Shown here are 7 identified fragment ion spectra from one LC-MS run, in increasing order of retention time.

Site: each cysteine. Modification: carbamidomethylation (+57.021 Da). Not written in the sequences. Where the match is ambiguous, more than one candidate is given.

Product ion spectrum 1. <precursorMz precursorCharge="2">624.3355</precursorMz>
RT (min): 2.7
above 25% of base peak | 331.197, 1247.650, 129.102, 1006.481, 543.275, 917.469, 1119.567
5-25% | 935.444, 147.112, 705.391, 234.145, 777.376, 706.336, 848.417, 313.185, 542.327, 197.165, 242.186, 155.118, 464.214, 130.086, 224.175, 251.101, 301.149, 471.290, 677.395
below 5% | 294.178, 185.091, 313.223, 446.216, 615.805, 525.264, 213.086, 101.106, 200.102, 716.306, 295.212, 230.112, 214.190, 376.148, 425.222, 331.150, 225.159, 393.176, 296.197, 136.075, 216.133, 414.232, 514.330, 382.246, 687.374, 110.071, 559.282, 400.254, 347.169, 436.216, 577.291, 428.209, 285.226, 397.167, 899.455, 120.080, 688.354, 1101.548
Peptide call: KLASAAYPDPSK
Confidence in the match: 0.99
PTMs: none; Monoisotopic mass: 1246.6558 Da; Bond coverage: 10 of 11
Marked peaks:
101.11,a1
129.10,y1-H2O
130.09,y1-NH3
136.08,immonium Y
147.11,y1
185.09,int. PS
213.09,int. PD
214.19,a2
216.13,y2-H2O
224.18,b2-H2O
225.16,b2-NH3
230.11,int. ASA
234.15,y2
242.19,b2
285.23,a3
295.21,b3-H2O
296.20,b3-NH3
301.15,int. ASAA
313.19,y3-H2O
313.22,b3
331.20,y3
376.15,int. YPD
382.25,b4-H2O
393.18,int. SAAY
400.25,b4
428.21,y4-H2O
471.29,b5
514.33,a6
525.26,y5-H2O
542.33,b6
543.28,y5
677.40,a7
687.37,b7-H2O
705.39,b7
706.34,y6
777.38,y7
848.42,y8
899.46,b9-H2O
917.47,b9
935.44,y9
1006.48,y10
1101.55,b11
1119.57,y11

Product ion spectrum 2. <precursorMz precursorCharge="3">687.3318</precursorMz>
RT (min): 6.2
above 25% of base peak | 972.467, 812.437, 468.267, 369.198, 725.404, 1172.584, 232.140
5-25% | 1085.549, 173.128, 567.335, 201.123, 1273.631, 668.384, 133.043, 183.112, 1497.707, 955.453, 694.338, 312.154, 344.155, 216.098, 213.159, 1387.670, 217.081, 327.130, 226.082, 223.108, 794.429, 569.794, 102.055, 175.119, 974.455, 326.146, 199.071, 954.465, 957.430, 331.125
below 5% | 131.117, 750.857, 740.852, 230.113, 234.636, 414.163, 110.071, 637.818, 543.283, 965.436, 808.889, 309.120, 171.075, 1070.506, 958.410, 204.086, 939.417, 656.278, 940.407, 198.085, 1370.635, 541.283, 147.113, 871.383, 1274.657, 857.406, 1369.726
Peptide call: LSENTQNTSLCSGTVVHGR
Confidence in the match: 0.99
PTMs: only the fixed ones; Monoisotopic mass: 2058.9753 Da; Bond coverage: 15 of 18
Marked peaks:
102.06,immonium E
110.07,immonium H
133.04,immonium C(cam)
173.13,a2
175.12,y1
183.11,b2-H2O
198.09,int. NT-H2O
199.07,int. SE-H2O
201.12,b2
216.10,int. NT
217.08,int. SE
230.11,int. TQ
232.14,y2
234.64,y4^2
312.15,b3-H2O
326.15,int. NTQ-H2O
331.13,int. SEN
344.16,int. NTQ
369.20,y3
468.27,y4
543.28,y10^2
567.34,y5
668.38,y6
694.34,y13^2
725.40,y7
794.43,y8-H2O
808.89,y15^2
812.44,y8
857.41,y16-NH3^2
871.38,b8-NH3
954.47,y9-H2O
957.43,b9-H2O
958.41,b9-NH3
965.44,y18-NH3^2
972.47,y9
1070.51,b10-H2O
1085.55,y10
1172.58,y11
1273.63,y12
1370.64,y13-NH3
1387.67,y13
1497.71,y14-H2O

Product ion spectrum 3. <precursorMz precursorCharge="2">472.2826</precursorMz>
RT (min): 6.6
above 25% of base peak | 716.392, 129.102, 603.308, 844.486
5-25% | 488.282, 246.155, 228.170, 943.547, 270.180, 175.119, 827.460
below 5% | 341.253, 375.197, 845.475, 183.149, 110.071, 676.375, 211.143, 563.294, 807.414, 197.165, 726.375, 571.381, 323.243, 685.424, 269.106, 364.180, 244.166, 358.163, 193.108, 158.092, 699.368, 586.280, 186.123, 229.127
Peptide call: VKLDLEAR
Confidence in the match: 0.99
PTMs: none; Monoisotopic mass: 942.5498 Da; Bond coverage: 7 of 7
Marked peaks:
158.09,y1-NH3
175.12,y1
211.14,b2-NH3
228.17,b2
229.13,y2-NH3
246.16,y2
323.24,b3-H2O
341.25,b3
375.20,y3
488.28,y4
586.28,y5-NH3
603.31,y5
699.37,y6-NH3
716.39,y6
827.46,y7-NH3
844.49,y7

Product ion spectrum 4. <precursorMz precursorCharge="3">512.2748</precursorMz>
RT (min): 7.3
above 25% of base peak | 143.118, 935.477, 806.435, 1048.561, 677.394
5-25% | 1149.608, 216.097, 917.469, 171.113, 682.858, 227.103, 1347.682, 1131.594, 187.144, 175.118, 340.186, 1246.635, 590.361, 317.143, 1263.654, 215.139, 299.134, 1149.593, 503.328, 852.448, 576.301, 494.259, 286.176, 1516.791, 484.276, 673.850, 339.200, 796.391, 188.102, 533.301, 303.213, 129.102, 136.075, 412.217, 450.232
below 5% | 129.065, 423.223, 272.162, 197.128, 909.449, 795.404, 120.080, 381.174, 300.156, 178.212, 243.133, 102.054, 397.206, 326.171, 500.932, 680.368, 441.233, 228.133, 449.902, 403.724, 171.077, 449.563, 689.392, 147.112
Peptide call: GITNTLEESSSLKR
Confidence in the match: 0.99
PTMs: none; Monoisotopic mass: 1533.7999 Da; Bond coverage: 11 of 13
Marked peaks:
102.05,immonium E
143.12,a2
171.11,b2
175.12,y1
187.14,int. IT-CO
188.10,int. TN-CO
197.13,int. IT-H2O
215.14,int. IT
216.10,int. TN
243.13,int. LE
272.16,b3
299.13,int. TNT-H2O
303.21,y2
317.14,int. TNT
339.20,y6^2
403.72,y7^2
503.33,y4
590.36,y5
673.85,y12-H2O^2
677.39,y6
682.86,y12^2
806.44,y7
917.47,y8-H2O
935.48,y8
1048.56,y9
1131.59,y10-H2O
1149.61,y10
1246.64,y11-NH3
1263.65,y11
1347.68,y12-NH3

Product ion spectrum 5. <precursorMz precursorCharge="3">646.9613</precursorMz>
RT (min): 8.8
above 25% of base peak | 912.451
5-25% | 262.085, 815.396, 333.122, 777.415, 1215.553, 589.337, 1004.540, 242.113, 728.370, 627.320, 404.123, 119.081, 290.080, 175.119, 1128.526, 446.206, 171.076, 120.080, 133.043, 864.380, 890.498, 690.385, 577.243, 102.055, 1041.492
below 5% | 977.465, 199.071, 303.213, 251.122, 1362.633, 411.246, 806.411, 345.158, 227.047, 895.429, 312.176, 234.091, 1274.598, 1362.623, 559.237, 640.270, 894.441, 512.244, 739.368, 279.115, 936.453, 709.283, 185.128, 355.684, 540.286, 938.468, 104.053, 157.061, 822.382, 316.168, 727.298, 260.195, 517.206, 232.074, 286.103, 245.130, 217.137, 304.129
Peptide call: TCALMFSSEPSTSEVHR
Confidence in the match: 0.99
PTMs: only the fixed ones; Monoisotopic mass: 1937.8611 Da; Bond coverage: 15 of 16
Marked peaks:
102.06,immonium E
104.05,immonium M
120.08,immonium F
133.04,immonium C(cam)
175.12,y1
185.13,int. AL
217.14,int. LM-CO
232.07,int. CA
234.09,a2
245.13,int. LM
251.12,int. MF-CO
262.09,b2
279.12,int. MF
312.18,y2
316.17,int. ALM
333.12,b3
345.16,int. CAL
355.68,y6-H2O^2
411.25,y3
446.21,b4
512.24,y9-H2O^2
540.29,y4
559.24,b5-H2O
577.24,b5
627.32,y5
728.37,y6
815.40,y7
894.44,y8-H2O
895.43,y8-NH3
912.45,y8
1041.49,y9
1128.53,y10
1215.55,y11
1362.63,y12

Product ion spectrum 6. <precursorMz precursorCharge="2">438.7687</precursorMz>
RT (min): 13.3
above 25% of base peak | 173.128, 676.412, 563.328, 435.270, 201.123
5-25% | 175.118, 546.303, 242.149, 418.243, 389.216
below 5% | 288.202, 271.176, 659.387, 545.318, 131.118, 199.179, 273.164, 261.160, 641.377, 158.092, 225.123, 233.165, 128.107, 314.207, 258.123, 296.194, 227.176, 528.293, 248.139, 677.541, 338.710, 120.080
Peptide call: SLLQFLR
Confidence in the match: 0.99
PTMs: none; Monoisotopic mass: 875.5229 Da; Bond coverage: 5 of 6
Marked peaks:
120.08,immonium F
158.09,y1-NH3
173.13,a2
175.12,y1
199.18,int. LL-CO
201.12,b2
227.18,int. LL
233.17,int. FL-CO
242.15,int. LQ
261.16,int. FL
271.18,y2-NH3
288.20,y2
296.19,b3-H2O
314.21,b3
338.71,y5^2
389.22,int. LQF
418.24,y3-NH3
435.27,y3
545.32,y4-H2O
546.30,y4-NH3
563.33,y4
659.39,y5-NH3
676.41,y5

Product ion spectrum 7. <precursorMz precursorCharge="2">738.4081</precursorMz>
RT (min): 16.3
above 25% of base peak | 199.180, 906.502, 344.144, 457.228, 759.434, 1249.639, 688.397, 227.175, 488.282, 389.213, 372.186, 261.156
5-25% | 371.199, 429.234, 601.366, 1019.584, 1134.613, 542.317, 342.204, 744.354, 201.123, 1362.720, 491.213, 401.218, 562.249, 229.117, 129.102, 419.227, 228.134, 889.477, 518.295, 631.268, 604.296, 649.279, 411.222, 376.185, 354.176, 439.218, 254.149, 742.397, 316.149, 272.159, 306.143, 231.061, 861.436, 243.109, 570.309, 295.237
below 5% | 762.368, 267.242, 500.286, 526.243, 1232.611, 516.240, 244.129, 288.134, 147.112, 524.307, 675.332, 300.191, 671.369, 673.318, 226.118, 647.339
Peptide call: ILDDIFASLVQNK
Confidence in the match: 0.99
PTMs: none; Monoisotopic mass: 1474.8031 Da; Bond coverage: 12 of 12
Marked peaks:
129.10,y1-H2O
147.11,y1
199.18,a2
201.12,int. SL
227.18,b2
228.13,int. VQ
229.12,int. LD
231.06,int. DD
243.11,int. QN
244.13,y2-NH3
254.15,int. ASL-H2O
261.16,y2
272.16,int. ASL
288.13,int. FAS-H2O
300.19,int. SLV
306.14,int. FAS
342.20,b3
344.14,int. LDD
372.19,y3-NH3
376.19,int. DIF
389.21,y3
419.23,int. IFAS
429.23,a4
439.22,b4-H2O
457.23,b4
488.28,y4
491.21,int. DDIF
542.32,a5
570.31,b5
601.37,y5
671.37,y6-NH3
688.40,y6
759.43,y7
889.48,y8-NH3
906.50,y8
1019.58,y9
1134.61,y10
1232.61,y11-NH3
1249.64,y11
1362.72,y12

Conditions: Digestion enzyme: trypsin. MS/MS acquired on Orbitrap Fusion Lumos.